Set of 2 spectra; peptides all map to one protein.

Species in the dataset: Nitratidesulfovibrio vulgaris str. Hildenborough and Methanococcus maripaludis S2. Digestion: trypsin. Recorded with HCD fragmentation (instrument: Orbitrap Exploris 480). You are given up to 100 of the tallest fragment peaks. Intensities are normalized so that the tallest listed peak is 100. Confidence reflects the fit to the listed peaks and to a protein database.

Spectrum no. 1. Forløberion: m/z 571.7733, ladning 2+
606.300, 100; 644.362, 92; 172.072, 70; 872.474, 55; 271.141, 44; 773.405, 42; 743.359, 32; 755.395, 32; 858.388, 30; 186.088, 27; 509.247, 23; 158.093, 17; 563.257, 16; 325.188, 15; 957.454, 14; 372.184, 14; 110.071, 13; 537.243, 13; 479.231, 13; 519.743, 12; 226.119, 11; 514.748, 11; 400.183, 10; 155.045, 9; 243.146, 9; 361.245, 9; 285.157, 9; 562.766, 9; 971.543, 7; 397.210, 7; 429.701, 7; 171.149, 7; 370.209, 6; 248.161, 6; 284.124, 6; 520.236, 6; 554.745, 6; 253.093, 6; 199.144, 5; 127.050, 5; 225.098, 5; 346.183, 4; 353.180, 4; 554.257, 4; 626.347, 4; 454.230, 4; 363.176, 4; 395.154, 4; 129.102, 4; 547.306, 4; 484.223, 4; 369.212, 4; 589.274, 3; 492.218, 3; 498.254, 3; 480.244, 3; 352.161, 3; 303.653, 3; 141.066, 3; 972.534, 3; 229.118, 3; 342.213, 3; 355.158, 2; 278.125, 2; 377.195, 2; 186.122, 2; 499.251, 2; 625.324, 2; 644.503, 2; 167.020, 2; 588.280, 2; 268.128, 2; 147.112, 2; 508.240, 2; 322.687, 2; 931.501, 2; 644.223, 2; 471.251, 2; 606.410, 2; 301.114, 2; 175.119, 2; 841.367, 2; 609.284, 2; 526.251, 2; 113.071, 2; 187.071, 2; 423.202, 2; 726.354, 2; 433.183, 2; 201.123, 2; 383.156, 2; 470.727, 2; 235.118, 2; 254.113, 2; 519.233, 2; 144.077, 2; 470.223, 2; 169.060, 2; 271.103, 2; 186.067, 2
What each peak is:
- y1 +R, 175.119
- y4 +GGG, 346.183
- y5 +Y, 509.247
- y6 +P, 606.300
- y6^2, 303.653
- y7 +H, 743.359
- y7^2, 372.184
- y8 +D, 858.388
- y8^2, 429.701
- y9 +V, 957.454
- y9^2, 479.231
- y10^2 +A, 514.748
- b2 +NA, 186.088
- b3 +V, 285.157
- b4 +D, 400.183
- b5 +H, 537.243
- y5-17, 492.218
- y6-17, 589.274
- y8-17, 841.367
- y9-18^2, 470.223
- b2-17, 169.060
- b3-17, 268.128
- b4-17, 383.156
- b5-18, 519.233
- a2, 158.093
- p-18^2, 562.766
- p-17^2, 563.257
- GGG internal, 172.072
- VDH internal, 352.161
- AVDH internal, 423.202
- imm(H), 110.071
- y9-18^2+i, 470.727
Top candidate: NAVDHPYGGGR 0.99

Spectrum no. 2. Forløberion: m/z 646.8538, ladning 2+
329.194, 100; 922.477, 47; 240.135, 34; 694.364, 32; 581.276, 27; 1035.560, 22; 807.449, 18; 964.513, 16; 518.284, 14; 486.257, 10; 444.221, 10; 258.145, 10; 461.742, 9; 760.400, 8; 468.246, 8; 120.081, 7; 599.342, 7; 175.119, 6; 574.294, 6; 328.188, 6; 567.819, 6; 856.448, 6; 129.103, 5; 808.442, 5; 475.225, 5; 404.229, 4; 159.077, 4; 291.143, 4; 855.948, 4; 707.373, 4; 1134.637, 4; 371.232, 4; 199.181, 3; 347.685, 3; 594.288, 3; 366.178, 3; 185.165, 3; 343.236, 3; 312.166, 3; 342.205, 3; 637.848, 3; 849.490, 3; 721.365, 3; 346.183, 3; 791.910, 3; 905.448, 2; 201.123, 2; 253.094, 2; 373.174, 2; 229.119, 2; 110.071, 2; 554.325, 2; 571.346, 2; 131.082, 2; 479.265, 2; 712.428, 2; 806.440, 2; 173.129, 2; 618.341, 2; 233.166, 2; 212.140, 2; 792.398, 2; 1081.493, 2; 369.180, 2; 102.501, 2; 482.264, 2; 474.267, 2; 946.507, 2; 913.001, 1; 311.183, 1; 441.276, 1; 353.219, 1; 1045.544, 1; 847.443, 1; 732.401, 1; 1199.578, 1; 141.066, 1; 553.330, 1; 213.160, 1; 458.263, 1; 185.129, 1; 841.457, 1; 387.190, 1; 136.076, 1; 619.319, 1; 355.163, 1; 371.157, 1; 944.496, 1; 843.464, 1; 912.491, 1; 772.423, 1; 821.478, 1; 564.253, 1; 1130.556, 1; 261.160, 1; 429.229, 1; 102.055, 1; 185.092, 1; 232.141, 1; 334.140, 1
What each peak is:
- y1 +R, 175.119
- y2 +G, 232.141
- y3 +P, 329.194
- y4 +D, 444.221
- y5 +H, 581.276
- y6 +L, 694.364
- y6^2, 347.685
- y7 +I, 807.449
- y7^2, 404.229
- y8 +D, 922.477
- y8^2, 461.742
- y9 +I, 1035.560
- y9^2, 518.284
- y10 +V, 1134.637
- y10^2, 567.819
- y11^2 +T, 618.341
- b2 +GT, 159.077
- b3 +V, 258.145
- b4 +I, 371.232
- b5 +D, 486.257
- b6 +I, 599.342
- b7 +L, 712.428
- b8 +H, 849.490
- b9 +D, 964.513
- y3-18, 311.183
- y3-17, 312.166
- y5-17, 564.253
- y8-17, 905.448
- b2-18, 141.066
- b3-18, 240.135
- b4-18, 353.219
- b5-18, 468.246
- b9-18, 946.507
- a2, 131.082
- a4, 343.236
- a5, 458.263
- a6, 571.346
- p-18^2, 637.848
- TV-28 internal, 173.129
- VI-28 internal, 185.165
- TV internal, 201.123
- VI internal, 213.160
- ID internal, 229.119
- HD internal, 253.094
- VID internal, 328.188
- IDI internal, 342.205
- LHD internal, 366.178
- DILH internal, 479.265
- imm(H), 110.071
Top candidate: GTVIDILHDPGR 0.99

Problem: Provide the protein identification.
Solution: Large ribosomal subunit protein uL2 (rpl2, Q6LX08, Methanococcus maripaludis).

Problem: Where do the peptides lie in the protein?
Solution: GTVIDILHDPGR (44-55), NAVDHPYGGGR (199-209).

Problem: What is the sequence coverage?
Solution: Sequence coverage: 23/240 residues, 10%.